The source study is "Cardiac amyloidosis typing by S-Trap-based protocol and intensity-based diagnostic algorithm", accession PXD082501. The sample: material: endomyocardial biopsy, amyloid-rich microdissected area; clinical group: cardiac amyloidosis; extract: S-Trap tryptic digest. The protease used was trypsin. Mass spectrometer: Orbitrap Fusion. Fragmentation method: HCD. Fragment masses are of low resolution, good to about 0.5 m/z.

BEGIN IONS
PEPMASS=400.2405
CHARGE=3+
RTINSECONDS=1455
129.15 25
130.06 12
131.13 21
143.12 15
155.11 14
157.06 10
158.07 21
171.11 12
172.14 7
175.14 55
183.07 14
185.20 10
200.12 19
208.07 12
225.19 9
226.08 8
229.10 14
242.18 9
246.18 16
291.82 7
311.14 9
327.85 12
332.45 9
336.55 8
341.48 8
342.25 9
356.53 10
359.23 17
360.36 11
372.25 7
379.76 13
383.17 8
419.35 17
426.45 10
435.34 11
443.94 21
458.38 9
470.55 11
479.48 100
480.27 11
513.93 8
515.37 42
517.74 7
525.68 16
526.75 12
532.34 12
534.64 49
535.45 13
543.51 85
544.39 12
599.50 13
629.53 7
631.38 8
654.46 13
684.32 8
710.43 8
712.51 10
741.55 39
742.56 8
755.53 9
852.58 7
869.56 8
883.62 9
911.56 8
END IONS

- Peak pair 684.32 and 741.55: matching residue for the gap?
  The gap equals 57.23 and corresponds to glycine (G), which has a residue mass of 57.02.

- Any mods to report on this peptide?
  Nope.

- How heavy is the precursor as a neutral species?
  1197.700 Da, the result of (m/z minus 1.00728) times 3.

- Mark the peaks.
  {"175.14": "y1 +R", "246.18": "y2 +A", "359.23": "y3 +L", "458.38": "y4 +V", "515.37": "y5 +G", "336.55": "y6(2+) +R", "379.76": "y7(2+) +S", "443.94": "y8(2+) +Q", "479.48": "y9(2+) +A", "543.51": "y10(2+) +Q", "242.18": "b2 +IQ", "684.32": "b6", "741.55": "b7 +G", "158.07": "y1-NH3", "229.10": "y2-NH3", "342.25": "y3-NH3", "654.46": "y6-NH3", "869.56": "y8-NH3", "225.19": "b2-NH3", "742.56": "b7 isotope"}

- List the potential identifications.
  IQAQSRGVLAR
How sure: 0.99

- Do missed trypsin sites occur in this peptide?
  No cut occurred after R6, so the count is 1.

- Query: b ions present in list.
  b2, b6 and b7.

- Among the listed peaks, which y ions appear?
  y1, y2, y3, y4, y5, y6, y7, y8, y9 and y10.

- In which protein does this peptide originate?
  Myosin-7 (MYH7, P12883), residues 788 to 798.